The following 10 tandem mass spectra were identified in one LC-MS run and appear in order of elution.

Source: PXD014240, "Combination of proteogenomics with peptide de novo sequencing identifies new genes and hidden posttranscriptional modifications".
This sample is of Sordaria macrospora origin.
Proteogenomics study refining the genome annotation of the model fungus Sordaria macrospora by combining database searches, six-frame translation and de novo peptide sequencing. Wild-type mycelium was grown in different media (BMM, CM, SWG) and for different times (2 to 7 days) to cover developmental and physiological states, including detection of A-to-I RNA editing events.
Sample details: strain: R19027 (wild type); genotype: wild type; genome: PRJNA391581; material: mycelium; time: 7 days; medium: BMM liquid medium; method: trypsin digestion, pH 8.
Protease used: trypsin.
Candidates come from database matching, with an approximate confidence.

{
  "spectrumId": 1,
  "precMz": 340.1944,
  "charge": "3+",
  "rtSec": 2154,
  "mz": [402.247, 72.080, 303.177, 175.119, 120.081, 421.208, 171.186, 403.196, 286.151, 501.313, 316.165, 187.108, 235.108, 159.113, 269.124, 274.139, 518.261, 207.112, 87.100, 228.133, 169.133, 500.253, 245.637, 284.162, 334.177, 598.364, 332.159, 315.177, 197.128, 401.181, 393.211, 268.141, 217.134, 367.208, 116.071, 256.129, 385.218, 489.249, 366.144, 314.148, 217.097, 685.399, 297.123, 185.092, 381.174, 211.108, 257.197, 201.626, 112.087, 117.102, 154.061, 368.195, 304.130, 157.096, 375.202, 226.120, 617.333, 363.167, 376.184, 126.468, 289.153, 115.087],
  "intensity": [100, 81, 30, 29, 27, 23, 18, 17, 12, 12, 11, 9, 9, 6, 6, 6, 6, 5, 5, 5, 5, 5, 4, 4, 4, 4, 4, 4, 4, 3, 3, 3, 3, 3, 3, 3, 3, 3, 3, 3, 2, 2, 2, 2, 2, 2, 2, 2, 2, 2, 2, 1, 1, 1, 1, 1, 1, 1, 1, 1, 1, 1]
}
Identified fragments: 175.12 (y_1), 303.18 (y_2), 402.25 (y_3), 201.63 (y_3(2+)), 501.31 (y_4), 598.36 (y_5), 685.40 (y_6), 235.11 (b_2), 334.18 (b_3), 421.21 (b_4), 518.26 (b_5), 617.33 (b_6), 286.15 (y_2-NH3), 385.22 (y_3-NH3), 217.10 (b_2-H2O), 316.17 (b_3-H2O), 403.20 (b_4-H2O), 500.25 (b_5-H2O), 207.11 (a_2), 393.21 (a_4), 157.10 (SP-CO internal), 159.11 (SV-CO internal), 169.13 (PV-CO internal), 185.09 (SP internal), 187.11 (SV internal), 197.13 (PV internal), 228.13 (VQ internal), 256.13 (SVS-H2O internal), 274.14 (SVS internal), 284.16 (VSP internal), 72.08 (imm V), 112.09 (imm R-NH3), 120.08 (imm F)
Proposed peptide: FSVSPVVQR (confident)
Mods: none; Molecular formula: C46H75N13O13; Theoretical neutral mass: 1017.5607 Da; Intensity explained: 83%; Backbone bonds with an ion: 7 of 8; Residues the ladder does not order: F1-S2

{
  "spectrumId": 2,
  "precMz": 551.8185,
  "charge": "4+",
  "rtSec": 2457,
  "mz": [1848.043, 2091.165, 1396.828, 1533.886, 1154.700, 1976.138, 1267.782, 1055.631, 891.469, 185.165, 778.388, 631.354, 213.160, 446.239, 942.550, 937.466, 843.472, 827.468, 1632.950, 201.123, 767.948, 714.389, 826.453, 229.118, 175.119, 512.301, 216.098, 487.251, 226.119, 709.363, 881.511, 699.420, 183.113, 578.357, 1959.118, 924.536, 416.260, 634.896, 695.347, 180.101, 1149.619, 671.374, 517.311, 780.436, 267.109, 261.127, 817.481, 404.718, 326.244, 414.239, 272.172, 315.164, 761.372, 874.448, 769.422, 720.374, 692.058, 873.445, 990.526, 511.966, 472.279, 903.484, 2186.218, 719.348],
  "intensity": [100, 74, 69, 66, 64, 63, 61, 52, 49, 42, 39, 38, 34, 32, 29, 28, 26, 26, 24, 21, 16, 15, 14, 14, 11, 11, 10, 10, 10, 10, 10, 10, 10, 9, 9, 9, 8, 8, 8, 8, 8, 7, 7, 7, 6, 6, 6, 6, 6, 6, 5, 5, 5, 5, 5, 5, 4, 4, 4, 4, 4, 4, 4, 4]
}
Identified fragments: 175.12 (y_1), 272.17 (y_2), 843.47 (y_8), 942.55 (y_9), 1055.63 (y_10), 1154.70 (y_11), 1267.78 (y_12), 1396.83 (y_13), 1533.89 (y_14), 511.97 (y_14(3+)), 1632.95 (y_15), 1848.04 (y_17), 1976.14 (y_18), 2091.17 (y_19), 229.12 (b_2), 671.37 (b_6), 404.72 (b_7(2+)), 937.47 (b_8), 1149.62 (b_10), 826.45 (y_8-NH3), 1959.12 (y_18-NH3), 201.12 (a_2), 185.17 (IV-CO internal), 213.16 (IV internal), 216.10 (SQ internal), 267.11 (HE internal), 315.16 (SQV internal), 326.24 (IVL internal)
Proposed peptide: IDKSQVHEIVLVGGSTRIPR (confident)
Mods: none; Molecular formula: C96H166N30O29; Theoretical neutral mass: 2203.2437 Da; Intensity explained: 68%; Backbone bonds with an ion: 13 of 19; Residues the ladder does not order: S4-Q5, G13-I18

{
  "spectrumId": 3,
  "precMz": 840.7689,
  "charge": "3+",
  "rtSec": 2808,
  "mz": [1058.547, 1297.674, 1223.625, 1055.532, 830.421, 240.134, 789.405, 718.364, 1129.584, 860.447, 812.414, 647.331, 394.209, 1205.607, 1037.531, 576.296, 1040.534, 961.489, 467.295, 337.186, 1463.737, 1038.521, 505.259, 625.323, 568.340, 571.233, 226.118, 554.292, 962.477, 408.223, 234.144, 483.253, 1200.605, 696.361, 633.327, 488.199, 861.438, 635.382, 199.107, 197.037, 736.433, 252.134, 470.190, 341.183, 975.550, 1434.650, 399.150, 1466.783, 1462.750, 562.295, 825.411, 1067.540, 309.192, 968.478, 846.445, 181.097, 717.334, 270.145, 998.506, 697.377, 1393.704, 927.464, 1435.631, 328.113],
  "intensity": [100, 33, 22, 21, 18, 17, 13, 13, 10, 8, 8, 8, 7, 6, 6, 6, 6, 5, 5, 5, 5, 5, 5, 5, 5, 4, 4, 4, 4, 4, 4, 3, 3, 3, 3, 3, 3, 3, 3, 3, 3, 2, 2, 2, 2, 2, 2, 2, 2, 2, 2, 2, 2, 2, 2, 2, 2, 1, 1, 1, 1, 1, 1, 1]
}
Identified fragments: 234.14 (y_2), 505.26 (y_5), 576.30 (y_6), 647.33 (y_7), 718.36 (y_8), 789.41 (y_9), 860.45 (y_10), 961.49 (y_11), 1058.55 (y_12), 1129.58 (y_13), 1200.61 (y_14), 1297.67 (y_15), 488.20 (b_5), 717.33 (b_7), 830.42 (b_8), 927.46 (b_9), 1055.53 (b_11), 1223.63 (b_13), 696.36 (b_15(2+)), 1462.75 (b_16), 1040.53 (y_12-H2O), 328.11 (b_3-H2O), 399.15 (b_4-H2O), 470.19 (b_5-H2O), 571.23 (b_6-H2O), 812.41 (b_8-H2O), 1037.53 (b_11-H2O), 1038.52 (b_11-NH3), 1205.61 (b_13-H2O), 181.10 (PT-H2O internal), 199.11 (PT internal), 226.12 (PGA internal), 240.13 (APA internal), 252.13 (APT-H2O internal), 270.15 (APT internal), 337.19 (APAP internal), 341.18 (AAPT internal), 394.21 (PGAPA internal), 408.22 (PAPAA internal), 483.25 (PTAAAA internal)
Proposed peptide: ETDAATKLPGAPAPAAPTAAAAAAAESK (confident)
Mods: none; Molecular formula: C108H178N30O39; Theoretical neutral mass: 2519.2867 Da; Intensity explained: 86%; Backbone bonds with an ion: 17 of 27; Residues the ladder does not order: E1-A5, T6-K7, G10-A11, P12-A13, A24-E26, S27-K28

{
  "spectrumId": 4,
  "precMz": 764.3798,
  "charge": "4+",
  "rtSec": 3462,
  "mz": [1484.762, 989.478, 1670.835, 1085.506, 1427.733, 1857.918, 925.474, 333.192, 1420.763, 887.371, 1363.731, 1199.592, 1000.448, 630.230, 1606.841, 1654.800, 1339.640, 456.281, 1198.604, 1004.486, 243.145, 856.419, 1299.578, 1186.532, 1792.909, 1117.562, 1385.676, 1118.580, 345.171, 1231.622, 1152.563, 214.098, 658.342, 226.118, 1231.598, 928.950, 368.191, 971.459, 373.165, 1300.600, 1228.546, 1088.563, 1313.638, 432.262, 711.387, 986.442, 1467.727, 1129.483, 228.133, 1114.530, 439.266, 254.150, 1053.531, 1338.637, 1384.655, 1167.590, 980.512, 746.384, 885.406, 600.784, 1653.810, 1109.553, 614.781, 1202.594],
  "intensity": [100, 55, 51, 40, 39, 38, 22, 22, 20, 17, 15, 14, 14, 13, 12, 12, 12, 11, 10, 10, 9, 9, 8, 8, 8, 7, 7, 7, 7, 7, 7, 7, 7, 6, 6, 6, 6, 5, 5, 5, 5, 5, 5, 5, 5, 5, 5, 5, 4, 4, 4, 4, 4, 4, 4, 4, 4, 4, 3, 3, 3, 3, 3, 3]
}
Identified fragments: 333.19 (y_2), 432.26 (y_3), 989.48 (y_8), 1117.56 (y_9), 1231.62 (y_10), 1427.73 (y_12), 1484.76 (y_13), 1670.84 (y_14), 928.95 (y_15(2+)), 456.28 (b_4), 1085.51 (b_10), 1198.60 (b_11), 1384.66 (b_12), 925.47 (y_8-CH4SO), 971.46 (y_8-H2O), 1313.64 (y_11-NH3), 1363.73 (y_12-CH4SO), 1420.76 (y_13-CH4SO), 1467.73 (y_13-NH3), 1606.84 (y_14-CH4SO), 1653.81 (y_14-NH3), 1792.91 (y_15-CH4SO), 243.15 (NK internal), 254.15 (GPV internal), 345.17 (WW-CO internal), 368.19 (GPVN internal), 373.17 (WW internal), 439.27 (PVNK internal)
Proposed peptide: VVKEPSSENDIWWGPVNKPM(ox)SPEVWK (fairly confident)
Mods: oxidation on M20; Molecular formula: C140H208N34O41S; Theoretical neutral mass: 3053.4957 Da; Intensity explained: 64%; Backbone bonds with an ion: 11 of 25; Residues the ladder does not order: V1-E4, P5-D10, P15-V16, P19-E23, W25-K26

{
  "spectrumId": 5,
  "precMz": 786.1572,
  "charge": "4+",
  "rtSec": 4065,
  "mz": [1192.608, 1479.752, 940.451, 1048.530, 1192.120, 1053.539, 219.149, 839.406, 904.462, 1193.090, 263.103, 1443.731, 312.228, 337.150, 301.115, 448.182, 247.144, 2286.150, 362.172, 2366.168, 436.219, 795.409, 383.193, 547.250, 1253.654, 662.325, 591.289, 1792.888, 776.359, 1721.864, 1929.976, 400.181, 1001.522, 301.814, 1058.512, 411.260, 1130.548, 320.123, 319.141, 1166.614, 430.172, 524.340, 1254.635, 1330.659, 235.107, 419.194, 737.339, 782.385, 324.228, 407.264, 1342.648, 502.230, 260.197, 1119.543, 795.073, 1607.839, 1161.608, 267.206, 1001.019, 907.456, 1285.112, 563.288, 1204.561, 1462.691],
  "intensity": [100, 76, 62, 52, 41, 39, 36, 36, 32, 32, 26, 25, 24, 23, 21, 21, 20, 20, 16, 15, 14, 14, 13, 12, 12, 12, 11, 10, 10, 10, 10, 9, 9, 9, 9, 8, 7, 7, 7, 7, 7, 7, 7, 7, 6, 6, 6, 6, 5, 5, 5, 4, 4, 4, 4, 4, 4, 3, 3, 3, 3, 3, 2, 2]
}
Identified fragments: 260.20 (y_2), 407.26 (y_3), 782.39 (y_6), 839.41 (y_7), 940.45 (y_8), 1053.54 (y_9), 1166.61 (y_10), 1253.65 (y_11), 1479.75 (y_13), 1607.84 (y_14), 1721.86 (y_15), 1929.98 (y_17), 1001.02 (y_18(2+)), 1058.51 (y_19(2+)), 2286.15 (y_21), 1192.12 (y_22(2+)), 795.07 (y_22(3+)), 312.23 (b_3), 795.41 (y_14-H2O(2+)), 2366.17 (y_22-NH3), 301.12 (DGQ internal), 320.12 (FDG internal), 362.17 (VFD internal), 383.19 (PGID internal), 419.19 (VFDG internal), 448.18 (FDGQ internal), 591.29 (PGIDAH internal)
Proposed peptide: VIVFDGQPGIDAHANKPESLLTGC(cam)NTFLK (confident)
Mods: carbamidomethylation on C24; Molecular formula: C140H221N37O43S; Theoretical neutral mass: 3140.5965 Da; Intensity explained: 48%; Backbone bonds with an ion: 17 of 28; Residues the ladder does not order: V1-V3, F4-Q7, G9-I10, H13-A14, P17-E18, C24-T26, L28-K29

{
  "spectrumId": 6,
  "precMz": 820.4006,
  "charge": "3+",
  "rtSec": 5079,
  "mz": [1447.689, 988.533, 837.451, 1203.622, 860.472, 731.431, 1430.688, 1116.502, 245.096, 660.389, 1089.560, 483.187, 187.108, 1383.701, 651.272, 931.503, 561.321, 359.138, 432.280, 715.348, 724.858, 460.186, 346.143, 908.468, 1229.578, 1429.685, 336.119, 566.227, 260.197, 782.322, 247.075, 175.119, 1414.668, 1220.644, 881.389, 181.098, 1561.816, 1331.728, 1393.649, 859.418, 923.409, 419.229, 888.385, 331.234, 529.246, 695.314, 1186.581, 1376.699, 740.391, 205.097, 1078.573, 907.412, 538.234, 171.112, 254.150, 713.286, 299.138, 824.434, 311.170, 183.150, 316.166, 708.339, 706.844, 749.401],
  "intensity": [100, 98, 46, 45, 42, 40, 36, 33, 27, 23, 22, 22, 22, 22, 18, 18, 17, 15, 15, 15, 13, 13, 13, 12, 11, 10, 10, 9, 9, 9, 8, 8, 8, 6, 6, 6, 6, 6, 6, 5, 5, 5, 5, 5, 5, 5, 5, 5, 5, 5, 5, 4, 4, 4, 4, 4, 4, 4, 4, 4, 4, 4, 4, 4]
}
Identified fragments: 260.20 (y_2), 331.23 (y_3), 432.28 (y_4), 561.32 (y_5), 660.39 (y_6), 731.43 (y_7), 860.47 (y_8), 931.50 (y_9), 988.53 (y_10), 1203.62 (y_12), 1447.69 (y_14), 1186.58 (y_22(2+)), 187.11 (b_2), 1429.69 (y_14-H2O), 1430.69 (y_14-NH3), 715.35 (y_14-H2O(2+)), 316.17 (b_3-H2O), 651.27 (b_6-H2O), 782.32 (b_7-H2O), 881.39 (b_8-H2O), 171.11 (AV internal), 205.10 (FG internal), 245.10 (PM(ox) internal), 247.08 (DM internal), 336.12 (GYD internal), 346.14 (DMV internal), 359.14 (PM(ox)N internal), 460.19 (PM(ox)NT internal), 483.19 (FGYD internal)
Proposed peptide: SVFGYDMVLPM(ox)NTGAEAVETAIK (confident)
Mods: oxidation on M11; Molecular formula: C108H171N25O36S2; Theoretical neutral mass: 2458.1760 Da; Intensity explained: 68%; Backbone bonds with an ion: 13 of 22; Residues the ladder does not order: F3-L9, P10-M11, N12-T13, I22-K23

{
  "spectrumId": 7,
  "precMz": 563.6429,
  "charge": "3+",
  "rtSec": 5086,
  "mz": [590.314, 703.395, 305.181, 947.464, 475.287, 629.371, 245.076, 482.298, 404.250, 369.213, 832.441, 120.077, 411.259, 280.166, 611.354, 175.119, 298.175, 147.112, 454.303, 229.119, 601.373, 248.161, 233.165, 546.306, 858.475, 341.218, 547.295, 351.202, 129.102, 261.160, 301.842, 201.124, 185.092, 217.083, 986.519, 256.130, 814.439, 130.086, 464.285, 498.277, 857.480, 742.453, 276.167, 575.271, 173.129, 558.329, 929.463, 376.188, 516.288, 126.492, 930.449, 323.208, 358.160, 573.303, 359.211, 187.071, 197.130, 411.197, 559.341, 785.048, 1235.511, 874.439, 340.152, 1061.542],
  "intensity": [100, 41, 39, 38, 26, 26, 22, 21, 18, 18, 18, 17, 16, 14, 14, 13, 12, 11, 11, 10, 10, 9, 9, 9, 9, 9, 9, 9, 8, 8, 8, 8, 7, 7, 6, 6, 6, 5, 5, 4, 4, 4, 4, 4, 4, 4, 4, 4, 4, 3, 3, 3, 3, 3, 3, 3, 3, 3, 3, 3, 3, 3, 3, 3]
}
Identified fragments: 147.11 (y_1), 248.16 (y_2), 305.18 (y_3), 404.25 (y_4), 475.29 (y_5), 590.31 (y_6), 703.40 (y_7), 832.44 (y_8), 947.46 (y_9), 256.13 (b_3), 369.21 (b_4), 482.30 (b_5), 629.37 (b_6), 742.45 (b_7), 857.48 (b_8), 986.52 (b_9), 129.10 (y_1-H2O), 130.09 (y_1-NH3), 814.44 (y_8-H2O), 929.46 (y_9-H2O), 930.45 (y_9-NH3), 351.20 (b_4-H2O), 464.29 (b_5-H2O), 611.35 (b_6-H2O), 341.22 (a_4), 454.30 (a_5), 601.37 (a_6), 173.13 (SI-CO internal), 185.09 (PS internal), 187.07 (DA internal), 201.12 (SI internal), 217.08 (DE-CO internal), 229.12 (ID internal), 233.17 (IF-CO internal), 245.08 (DE internal), 261.16 (IF internal), 280.17 (PSI-H2O internal), 298.18 (PSI internal), 340.15 (IDE-H2O internal), 358.16 (IDE internal), 376.19 (FID internal), 411.26 (PSII internal), 558.33 (PSIIF internal)
Proposed peptide: APSIIFIDELDAVGTK (confident)
Mods: none; Molecular formula: C77H125N17O25; Theoretical neutral mass: 1687.9033 Da; Intensity explained: 84%; Backbone bonds with an ion: 13 of 15; Residues the ladder does not order: A1-S3

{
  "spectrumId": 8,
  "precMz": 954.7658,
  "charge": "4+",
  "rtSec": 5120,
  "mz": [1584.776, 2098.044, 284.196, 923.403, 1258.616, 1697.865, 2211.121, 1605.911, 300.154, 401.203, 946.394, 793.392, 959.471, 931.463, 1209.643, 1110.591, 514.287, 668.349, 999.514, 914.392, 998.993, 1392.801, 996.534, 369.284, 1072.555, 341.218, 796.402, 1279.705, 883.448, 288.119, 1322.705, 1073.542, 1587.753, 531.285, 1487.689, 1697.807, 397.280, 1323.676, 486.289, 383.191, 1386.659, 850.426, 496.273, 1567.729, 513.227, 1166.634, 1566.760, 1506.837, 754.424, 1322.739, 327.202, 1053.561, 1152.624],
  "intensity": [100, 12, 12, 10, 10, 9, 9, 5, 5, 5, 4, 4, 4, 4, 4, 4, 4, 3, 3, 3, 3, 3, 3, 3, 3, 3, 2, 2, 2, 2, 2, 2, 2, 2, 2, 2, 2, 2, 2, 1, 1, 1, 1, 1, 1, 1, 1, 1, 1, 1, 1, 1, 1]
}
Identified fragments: 531.29 (y_4), 668.35 (y_5), 796.40 (y_6), 959.47 (y_7), 1072.56 (y_8), 401.20 (y_9(3+)), 1258.62 (y_10), 1386.66 (y_11), 1584.78 (y_13), 1697.87 (y_14), 998.99 (y_17(2+)), 2098.04 (y_18), 2211.12 (y_19), 284.20 (b_3), 397.28 (b_4), 1166.63 (b_13), 1392.80 (b_15), 1506.84 (b_16), 1605.91 (b_17), 1566.76 (y_13-H2O), 1567.73 (y_13-NH3), 369.28 (a_4), 288.12 (TGE internal), 300.15 (GEL internal), 327.20 (INV internal), 341.22 (LIN internal), 513.23 (PTQGE internal)
Proposed peptide: IAVIGPNGAGKSTLINVLTGELIPTQGEIYQHENIR (fairly confident)
Mods: none; Molecular formula: C169H279N47O53; Theoretical neutral mass: 3815.0581 Da; Intensity explained: 75%; Backbone bonds with an ion: 18 of 35; Residues the ladder does not order: I1-V3, G5-T13, G20-L22, P24-T25, E33-R36

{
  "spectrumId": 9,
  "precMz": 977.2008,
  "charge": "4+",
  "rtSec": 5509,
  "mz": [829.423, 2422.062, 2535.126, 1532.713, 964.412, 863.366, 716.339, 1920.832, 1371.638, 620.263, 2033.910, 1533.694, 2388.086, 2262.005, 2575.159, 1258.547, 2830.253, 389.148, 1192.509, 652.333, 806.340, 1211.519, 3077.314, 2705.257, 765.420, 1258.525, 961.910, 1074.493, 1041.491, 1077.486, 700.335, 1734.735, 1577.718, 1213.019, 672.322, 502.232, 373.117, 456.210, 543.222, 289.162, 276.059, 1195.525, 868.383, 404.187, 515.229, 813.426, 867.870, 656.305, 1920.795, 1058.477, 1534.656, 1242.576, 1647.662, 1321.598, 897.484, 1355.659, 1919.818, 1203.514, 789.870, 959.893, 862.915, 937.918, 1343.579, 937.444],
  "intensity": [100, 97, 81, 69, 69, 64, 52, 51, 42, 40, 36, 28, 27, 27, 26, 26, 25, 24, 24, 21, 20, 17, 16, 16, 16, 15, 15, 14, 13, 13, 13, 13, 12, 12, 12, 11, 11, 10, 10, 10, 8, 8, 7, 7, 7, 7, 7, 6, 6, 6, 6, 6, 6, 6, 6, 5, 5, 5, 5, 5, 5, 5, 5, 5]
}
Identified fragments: 404.19 (y_3), 620.26 (y_5), 806.34 (y_6), 863.37 (y_7), 964.41 (y_8), 1077.49 (y_9), 1192.51 (y_10), 1532.71 (y_13), 1734.74 (y_15), 867.87 (y_15(2+)), 1920.83 (y_16), 2033.91 (y_17), 2262.01 (y_19), 2422.06 (y_20), 1211.52 (y_20(2+)), 2535.13 (y_21), 2705.26 (y_23), 3077.31 (y_26), 716.34 (b_6), 829.42 (b_7), 1041.49 (b_9), 1258.55 (b_11), 1371.64 (b_12), 515.23 (y_4-H2O), 652.33 (b_6-CH4SO), 765.42 (b_7-CH4SO), 373.12 (PDC(cam) internal), 389.15 (LC(cam)D internal), 456.21 (DPDK internal), 502.23 (LLC(cam)D internal), 543.22 (PDC(cam)GL internal), 656.31 (PDC(cam)GLL internal)
Proposed peptide: VM(ox)RPTDIPDC(cam)GLLC(cam)DLLWSDPDKDITGWSENDR (confident)
Mods: oxidation on M2, carbamidomethylation on C10 and carbamidomethylation on C14; Molecular formula: C166H257N45O58S3; Theoretical neutral mass: 3904.7706 Da; Intensity explained: 76%; Backbone bonds with an ion: 19 of 32; Residues the ladder does not order: V1-D6, P8-D9, D15-L16, S19-D20, P21-K23, S29-E30, N31-R33

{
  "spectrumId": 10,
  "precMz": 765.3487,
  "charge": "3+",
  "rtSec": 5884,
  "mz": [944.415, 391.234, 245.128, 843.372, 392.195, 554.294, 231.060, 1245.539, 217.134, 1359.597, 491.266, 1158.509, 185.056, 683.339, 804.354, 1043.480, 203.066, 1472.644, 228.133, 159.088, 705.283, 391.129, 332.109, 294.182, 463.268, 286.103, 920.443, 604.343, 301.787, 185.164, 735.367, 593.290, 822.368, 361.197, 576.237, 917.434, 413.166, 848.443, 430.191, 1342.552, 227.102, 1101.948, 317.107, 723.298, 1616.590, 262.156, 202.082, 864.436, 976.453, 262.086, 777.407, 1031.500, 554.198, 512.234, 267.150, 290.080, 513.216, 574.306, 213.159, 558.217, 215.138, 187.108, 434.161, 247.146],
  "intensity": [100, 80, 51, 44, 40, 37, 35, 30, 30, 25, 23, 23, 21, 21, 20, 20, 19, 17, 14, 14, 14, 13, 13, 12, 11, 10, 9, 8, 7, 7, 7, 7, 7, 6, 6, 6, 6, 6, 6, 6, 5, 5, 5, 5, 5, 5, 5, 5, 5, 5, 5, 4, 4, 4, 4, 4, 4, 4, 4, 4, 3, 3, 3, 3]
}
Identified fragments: 294.18 (y_2), 391.23 (y_3), 554.29 (y_4), 683.34 (y_5), 843.37 (y_6), 944.42 (y_7), 1043.48 (y_8), 1158.51 (y_9), 1245.54 (y_10), 1359.60 (y_11), 231.06 (b_2), 332.11 (b_3), 576.24 (b_5), 723.30 (b_6), 822.37 (b_7), 1342.55 (y_11-NH3), 558.22 (b_5-H2O), 705.28 (b_6-H2O), 804.35 (b_7-H2O), 917.43 (b_8-H2O), 1031.50 (b_9-H2O), 203.07 (a_2), 185.16 (VL-CO internal), 202.08 (NS internal), 213.16 (VL internal), 217.13 (PF-CO internal), 228.13 (LN internal), 245.13 (PF internal), 247.15 (FV internal), 262.09 (TC(cam) internal), 290.08 (C(cam)E internal), 317.11 (NSD internal), 391.13 (TC(cam)E internal), 392.20 (PFF internal), 430.19 (LNSD internal), 491.27 (PFFV internal)
Proposed peptide: DDTPFFVLNSDVTC(cam)EYPFK (confident)
Mods: carbamidomethylation on C14; Molecular formula: C105H148N22O34S; Theoretical neutral mass: 2293.0249 Da; Intensity explained: 79%; Backbone bonds with an ion: 15 of 18; Residues the ladder does not order: P4-F5, F18-K19